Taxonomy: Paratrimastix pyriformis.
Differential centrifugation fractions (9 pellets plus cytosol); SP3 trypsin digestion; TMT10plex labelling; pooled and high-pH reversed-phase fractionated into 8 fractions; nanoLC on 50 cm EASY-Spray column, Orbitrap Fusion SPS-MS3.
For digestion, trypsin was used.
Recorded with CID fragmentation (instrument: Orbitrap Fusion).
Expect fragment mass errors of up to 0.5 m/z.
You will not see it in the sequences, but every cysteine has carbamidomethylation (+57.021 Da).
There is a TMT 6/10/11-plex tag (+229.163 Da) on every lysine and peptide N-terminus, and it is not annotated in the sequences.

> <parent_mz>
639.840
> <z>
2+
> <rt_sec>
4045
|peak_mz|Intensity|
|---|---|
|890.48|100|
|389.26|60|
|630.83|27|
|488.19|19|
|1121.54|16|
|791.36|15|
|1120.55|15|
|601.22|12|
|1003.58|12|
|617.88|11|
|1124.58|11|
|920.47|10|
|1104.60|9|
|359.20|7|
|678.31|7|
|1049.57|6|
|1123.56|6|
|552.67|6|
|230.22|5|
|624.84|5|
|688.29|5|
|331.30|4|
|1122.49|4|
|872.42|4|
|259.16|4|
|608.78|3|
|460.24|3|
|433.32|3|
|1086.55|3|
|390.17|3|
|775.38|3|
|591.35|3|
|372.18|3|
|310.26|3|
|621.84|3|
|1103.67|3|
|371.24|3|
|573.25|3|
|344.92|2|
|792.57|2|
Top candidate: EEISSDLTR
Match confidence: 99%
Alternative assignments: n/a
Modified residues: only the fixed ones
Elemental formula: C50[13C]4H92N13[15N]O21
Theoretical neutral mass: 1277.6666 Da
Protein match: Tenascin (PAPYR_951, A0ABQ8UT77)
Species: Paratrimastix pyriformis
Measured neutral mass: 1277.665 Da
Residues whose order the peaks leave open: none
Labelled peaks:
b6 890.48
y3 389.26
p-18^2 630.83
b2 488.19
y7 791.36
b3 601.22
b7 1003.58
y8 920.47
b8 1104.60
b1 359.20
y6 678.31
b4 688.29
b6-18 872.42
y2-17 259.16
a2 460.24
b8-18 1086.55
y3+i 390.17
b5 775.38
y5 591.35
y3-17 372.18
y3-18 371.24